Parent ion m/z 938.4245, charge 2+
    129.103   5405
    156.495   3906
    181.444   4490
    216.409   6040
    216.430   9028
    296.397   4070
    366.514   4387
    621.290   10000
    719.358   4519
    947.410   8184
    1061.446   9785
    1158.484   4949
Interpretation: TNRTEETDNPPPPYSAS, good, 90%
Mods: none | Chemical formula: C78H118N22O32 | Monoisotopic mass: 1874.8282 Da | Precursor error: +3.3 ppm | Cleavages seen: 4 of 16 | Peptide ends: one end was not made by the enzyme | Order taken from the database: T1-D8, P12-S17
Labelled peaks: 621.290 [y6], 947.410 [b8], 1061.446 [b9], 1158.484 [b10]

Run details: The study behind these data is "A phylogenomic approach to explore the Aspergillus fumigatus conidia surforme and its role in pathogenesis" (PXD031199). Sample conditions: material: conidial surface peptides (trypsin shaving); medium: potato dextrose agar. The digest was prepared with trypsin. Mass spectrometer used: Q Exactive HF.